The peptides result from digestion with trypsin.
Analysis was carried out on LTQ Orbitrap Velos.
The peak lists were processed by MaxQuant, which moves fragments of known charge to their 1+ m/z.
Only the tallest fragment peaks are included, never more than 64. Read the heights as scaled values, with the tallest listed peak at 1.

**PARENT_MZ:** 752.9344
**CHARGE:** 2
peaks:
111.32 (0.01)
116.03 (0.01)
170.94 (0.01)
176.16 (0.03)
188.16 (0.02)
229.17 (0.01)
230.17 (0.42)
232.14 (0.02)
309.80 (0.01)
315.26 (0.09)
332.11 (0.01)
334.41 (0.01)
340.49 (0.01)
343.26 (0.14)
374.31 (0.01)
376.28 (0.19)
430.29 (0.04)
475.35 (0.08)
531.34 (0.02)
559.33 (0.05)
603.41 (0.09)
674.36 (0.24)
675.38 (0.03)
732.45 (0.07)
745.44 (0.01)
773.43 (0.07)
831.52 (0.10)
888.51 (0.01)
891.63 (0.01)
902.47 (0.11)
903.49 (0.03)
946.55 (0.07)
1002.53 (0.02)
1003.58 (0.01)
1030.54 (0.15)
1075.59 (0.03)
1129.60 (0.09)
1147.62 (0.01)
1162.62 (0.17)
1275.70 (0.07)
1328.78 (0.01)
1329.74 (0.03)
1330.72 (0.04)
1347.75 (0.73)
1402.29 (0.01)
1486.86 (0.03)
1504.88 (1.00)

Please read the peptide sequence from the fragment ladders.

The precursor sits at m/z 752.9344 with charge 2+, so the neutral mass is 1503.854 Da.

The y series is read from the C-terminus and starts from water plus a proton (19.018):
y1 376.28: +357.26 = K(+229.16)
y2 475.35: +99.07 = V
y3 603.41: +128.06 = Q
y4 732.45: +129.04 = E
y5 831.52: +99.07 = V
y6 946.55: +115.03 = D
y7 1075.59: +129.04 = E
y8 1162.62: +87.03 = S
Intact peptide (MH+) less the final y ion: 342.24 = L/I with the terminal +229.16

Stepping through the b ions from the N-terminus, beginning from a proton (1.007):
b1 343.26: +342.25 = L/I with the terminal +229.16
b2 430.29: +87.03 = S
b3 559.33: +129.04 = E
b4 674.36: +115.03 = D
b5 773.43: +99.07 = V
b6 902.47: +129.04 = E
b7 1030.54: +128.07 = Q
b8 1129.60: +99.06 = V
Last b ion to MH+ minus water: 357.25 = K(+229.16)

It matches (+229.16)-LSEDVEQVK(+229.16), which is 1503.855 Da by calculation. Caveat: nothing in these steps tells L from I.

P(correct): 0.99
Peaks accounted for: 230.17 -> tag ion, 315.26 -> a1, 332.11 -> internal SED, 343.26 -> b1, 376.28 -> y1, 430.29 -> b2, 475.35 -> y2, 531.34 -> a3, 559.33 -> b3, 603.41 -> y3, 674.36 -> b4, 732.45 -> y4, 745.44 -> a5, 773.43 -> b5, 831.52 -> y5, 902.47 -> b6, 946.55 -> y6, 1030.54 -> b7, 1075.59 -> y7, 1129.60 -> b8, 1162.62 -> y8, 1504.88 -> prec